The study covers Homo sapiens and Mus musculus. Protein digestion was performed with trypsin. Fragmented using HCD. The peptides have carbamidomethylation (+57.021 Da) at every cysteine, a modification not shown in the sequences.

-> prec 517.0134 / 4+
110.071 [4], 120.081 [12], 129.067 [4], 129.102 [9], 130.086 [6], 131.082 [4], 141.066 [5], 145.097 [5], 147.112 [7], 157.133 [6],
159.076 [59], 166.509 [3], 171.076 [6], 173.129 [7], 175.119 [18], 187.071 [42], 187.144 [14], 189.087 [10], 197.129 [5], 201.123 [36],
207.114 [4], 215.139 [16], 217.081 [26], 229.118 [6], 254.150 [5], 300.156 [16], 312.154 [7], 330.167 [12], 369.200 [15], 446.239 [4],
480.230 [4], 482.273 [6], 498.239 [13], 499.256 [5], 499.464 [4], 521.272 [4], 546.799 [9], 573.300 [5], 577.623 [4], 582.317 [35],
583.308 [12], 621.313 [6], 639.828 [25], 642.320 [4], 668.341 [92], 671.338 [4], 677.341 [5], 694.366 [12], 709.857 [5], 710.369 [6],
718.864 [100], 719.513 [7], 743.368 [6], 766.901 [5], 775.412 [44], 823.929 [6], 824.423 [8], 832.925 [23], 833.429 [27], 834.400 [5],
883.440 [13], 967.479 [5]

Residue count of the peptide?
Residues: 19.

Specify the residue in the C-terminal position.
R, arginine.

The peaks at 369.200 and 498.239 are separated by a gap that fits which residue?
The gap amounts to 129.039; the matching residue is glutamate (E) at residue mass 129.043.

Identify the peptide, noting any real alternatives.
DALTDLTGDAERLPVEGHR
Estimated probability: 99%

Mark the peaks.
175.119 is y1, 369.200 is y3, 498.239 is y4, 694.366 is y6, 482.273 is y8 2+, 546.799 is y9 2+, 582.317 is y10 2+, 639.828 is y11 2+, 668.341 is y12 2+, 718.864 is y13 2+, 775.412 is y14 2+, 832.925 is y15 2+, 883.440 is y16 2+, 187.071 is b2, 300.156 is b3, 480.230 is y4-H2O, 677.341 is y6-NH3, 709.857 is y13-H2O 2+, 766.901 is y14-NH3 2+, 823.929 is y15-H2O 2+, 824.423 is y15-NH3 2+, 159.076 is a2, 187.144 is internal-LT-CO, 189.087 is internal-TD-CO, 197.129 is internal-PV, 201.123 is internal-DL-CO, 215.139 is internal-LT, 217.081 is internal-TD, 229.118 is internal-DL, 312.154 is internal-LTD-H2O, 330.167 is internal-LTD, 110.071 is imm(H), 833.429 is y15 2+ isotope

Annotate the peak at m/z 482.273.
Peak at m/z 482.273, assigned y8 2+: the last 8 residues (RLPVEGHR), charge 2+.

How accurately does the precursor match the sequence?
A theoretical m/z of 517.0132 puts the error at +0.4 ppm.